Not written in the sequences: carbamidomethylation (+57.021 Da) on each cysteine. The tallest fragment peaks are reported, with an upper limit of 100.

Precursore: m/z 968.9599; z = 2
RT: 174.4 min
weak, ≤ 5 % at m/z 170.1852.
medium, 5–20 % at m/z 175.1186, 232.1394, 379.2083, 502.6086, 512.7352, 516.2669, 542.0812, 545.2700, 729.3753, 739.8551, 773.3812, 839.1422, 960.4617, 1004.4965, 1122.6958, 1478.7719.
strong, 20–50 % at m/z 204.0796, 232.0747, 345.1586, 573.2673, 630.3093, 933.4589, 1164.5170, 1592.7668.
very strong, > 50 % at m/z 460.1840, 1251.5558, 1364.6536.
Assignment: CALDILSCAGFVNHFGR (confidence 99%)
PTMs: only the fixed ones
Formula: C84H129N25O24S2
Precursor mass error: -1.6 ppm
Share of listed intensity explained: 89%
Bond coverage: 14 of 16
Protein: Double-strand break repair protein MRE11 (MRE11, P49959)
Interpreted peaks:
y_1: 175.1186
a_2: 204.0796
b_2: 232.0747
y_2: 232.1394
b_3: 345.1586
y_3: 379.2083
b_4: 460.1840
y_4: 516.2669
a_5: 545.2700
b_5: 573.2673
y_5: 630.3093
y_6: 729.3753
b_7: 773.3812
y_8: 933.4589
y_9: 1004.4965
y_10: 1164.5170
y_11: 1251.5558
y_12: 1364.6536
y_14: 1592.7668

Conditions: The sample analysed here came from Homo sapiens. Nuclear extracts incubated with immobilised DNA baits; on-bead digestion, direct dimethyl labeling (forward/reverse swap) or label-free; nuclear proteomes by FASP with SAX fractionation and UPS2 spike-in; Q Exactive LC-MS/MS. Sample details: strain: K562; treatment: none (nuclear proteome); extract: nuclear extract, FASP digest; method: label-free, SAX fractionation; fraction: SAX pH 5. Fragmentation method: HCD.